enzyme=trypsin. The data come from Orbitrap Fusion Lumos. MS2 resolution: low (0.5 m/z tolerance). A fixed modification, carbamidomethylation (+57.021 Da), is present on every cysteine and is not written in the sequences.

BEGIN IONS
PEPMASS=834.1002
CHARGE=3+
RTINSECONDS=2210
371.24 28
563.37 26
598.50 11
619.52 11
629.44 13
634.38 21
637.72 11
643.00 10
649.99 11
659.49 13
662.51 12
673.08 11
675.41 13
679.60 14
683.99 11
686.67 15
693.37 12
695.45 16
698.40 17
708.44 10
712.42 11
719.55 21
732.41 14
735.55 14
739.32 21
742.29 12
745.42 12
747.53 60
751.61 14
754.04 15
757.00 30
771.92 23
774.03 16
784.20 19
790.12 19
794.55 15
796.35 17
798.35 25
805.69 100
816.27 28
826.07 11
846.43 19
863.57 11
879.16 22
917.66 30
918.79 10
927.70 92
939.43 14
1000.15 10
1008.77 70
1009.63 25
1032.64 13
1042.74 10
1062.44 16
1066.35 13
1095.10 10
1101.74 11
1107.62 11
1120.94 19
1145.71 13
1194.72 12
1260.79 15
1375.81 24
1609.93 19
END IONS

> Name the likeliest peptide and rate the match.
IEQLYPFPHDDLDAVLAPYRK (very high, 99%)

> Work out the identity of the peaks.
371.24  b(3)
563.37  y(4)
629.44  b(5)-18
634.38  y(5)
679.60  y(12)-18^2
747.53  y(6)
757.00  y(13)^2
805.69  y(14)^2
846.43  y(7)
863.57  a(7)
879.16  y(15)^2
917.66  y(8)
918.79  y(8) M+1
927.70  y(16)^2
1008.77  y(17)^2
1032.64  y(9)
1107.62  b(9)-18
1145.71  y(10)
1260.79  y(11)
1375.81  y(12)
1609.93  y(14)

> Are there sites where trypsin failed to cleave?
Yes: after R20 (1 in all).